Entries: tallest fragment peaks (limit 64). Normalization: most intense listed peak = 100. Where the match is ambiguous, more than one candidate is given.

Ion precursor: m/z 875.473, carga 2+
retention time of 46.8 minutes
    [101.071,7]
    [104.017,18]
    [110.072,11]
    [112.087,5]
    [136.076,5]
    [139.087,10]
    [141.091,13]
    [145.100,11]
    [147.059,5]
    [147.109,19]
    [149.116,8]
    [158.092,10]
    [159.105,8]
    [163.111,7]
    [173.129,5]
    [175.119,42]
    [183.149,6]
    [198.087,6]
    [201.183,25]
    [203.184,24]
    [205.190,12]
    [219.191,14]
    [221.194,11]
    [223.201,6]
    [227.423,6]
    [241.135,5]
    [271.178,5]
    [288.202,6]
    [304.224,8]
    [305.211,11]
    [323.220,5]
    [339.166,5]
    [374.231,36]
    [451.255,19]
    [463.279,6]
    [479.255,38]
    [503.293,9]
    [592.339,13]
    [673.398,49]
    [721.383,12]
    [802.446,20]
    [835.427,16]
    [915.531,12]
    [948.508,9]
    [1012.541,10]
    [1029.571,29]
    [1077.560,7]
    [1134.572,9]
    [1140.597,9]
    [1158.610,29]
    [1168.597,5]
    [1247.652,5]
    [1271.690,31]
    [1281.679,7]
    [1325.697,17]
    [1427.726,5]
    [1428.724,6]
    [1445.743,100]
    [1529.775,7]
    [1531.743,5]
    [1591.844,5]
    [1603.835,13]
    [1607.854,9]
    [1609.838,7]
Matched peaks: 175.119 is y1 +R, 288.202 is y2 +L, 503.293 is y4 +QS, 673.398 is y6 +GL, 802.446 is y7 +E, 915.531 is y8 +L, 1029.571 is y9 +N, 1158.610 is y10 +E, 1271.690 is y11 +I, 479.255 is b1 +(+304.21)-C(+71.04), 592.339 is b2 +I, 721.383 is b3 +E, 835.427 is b4 +N, 948.508 is b5 +L, 1077.560 is b6 +E, 1134.572 is b7 +G, 1247.652 is b8 +L, 158.092 is y1-NH3, 271.178 is y2-NH3, 1012.541 is y9-NH3, 1140.597 is y10-H2O, 1445.743 is b10-NH3, 101.071 is imm. Q, 112.087 is imm. R-NH3, 305.211 is tag ion
Candidates:
* (+304.21)-C(+71.04)IENLEGLQSLR (confidence 90%)
Mods: an iTRAQ 8-plex tag on the N-terminus and propionamide on C1 | Molecular formula: C67[13C]7H128N21[15N]O24S | Calculated mass: 1748.9398 Da | Backbone bonds with an ion: 10 of 11 | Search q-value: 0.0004 | From protein: Protein phosphatase 1 regulatory subunit 7 (PPP1R7, A0A8C2NH13) | Residues: 145-156

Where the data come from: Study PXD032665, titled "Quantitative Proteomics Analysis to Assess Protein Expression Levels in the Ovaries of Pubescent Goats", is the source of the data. Taxon: Capra hircus. Conditions of this sample: strain: Anhui white goat; material: ovary; itraq mix: prepubertal and pubertal ovaries. Digested with trypsin. Instrument for these spectra: Q Exactive HF.